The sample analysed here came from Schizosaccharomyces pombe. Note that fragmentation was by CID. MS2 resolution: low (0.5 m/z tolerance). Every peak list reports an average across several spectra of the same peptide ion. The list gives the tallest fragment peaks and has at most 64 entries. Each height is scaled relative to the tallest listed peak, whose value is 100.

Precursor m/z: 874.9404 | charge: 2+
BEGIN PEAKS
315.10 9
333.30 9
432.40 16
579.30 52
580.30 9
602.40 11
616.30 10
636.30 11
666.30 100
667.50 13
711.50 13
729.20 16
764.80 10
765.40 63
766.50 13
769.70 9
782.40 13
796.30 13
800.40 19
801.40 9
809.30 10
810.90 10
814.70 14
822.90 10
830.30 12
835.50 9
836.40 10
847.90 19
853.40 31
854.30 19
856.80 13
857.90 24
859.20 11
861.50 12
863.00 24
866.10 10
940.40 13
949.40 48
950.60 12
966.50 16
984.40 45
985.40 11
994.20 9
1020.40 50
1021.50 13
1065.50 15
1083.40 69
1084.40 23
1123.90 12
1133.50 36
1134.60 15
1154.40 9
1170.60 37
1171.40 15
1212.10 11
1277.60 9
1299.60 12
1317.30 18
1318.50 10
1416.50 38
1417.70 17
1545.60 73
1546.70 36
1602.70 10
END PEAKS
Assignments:
- 333.30: y3 +EGK
- 579.30: y5 +M(ox)V
- 666.30: y6 +S
- 765.40: y7 +V
- 949.40: y9 +AL
- 1020.40: y10 +A
- 1133.50: y11 +I
- 616.30: b6
- 729.20: b7 +I
- 800.40: b8 +A
- 984.40: b10 +AL
- 1083.40: b11 +V
- 1170.60: b12 +S
- 1416.50: b14 +M(ox)V
- 1545.60: b15 +E
- 1602.70: b16 +G
- 315.10: y3-18
- 782.40: b8-18
- 853.40: b9-18
- 966.50: b10-18
- 1065.50: b11-18
- 1299.60: b13-18
- 866.10: p-18(2+)
- 580.30: y5 isotope
- 766.50: y7 isotope
- 801.40: b8 isotope
- 950.60: y9 isotope
- 985.40: b10 isotope
- 1021.50: y10 isotope
- 1084.40: b11 isotope
- 1134.60: y11 isotope
- 1171.40: b12 isotope
- 1417.70: b14 isotope
- 1546.70: b15 isotope
Candidate peptides: {"GSQDEVIAALVSM(ox)VEGK": "near certain, 99%"}
Chemical formula: C73H125N19O28S
Monoisotopic mass: 1747.8662 Da
Explained intensity: 71%
Order not shown by the fragments: G1-V6, A9-L10, M13-V14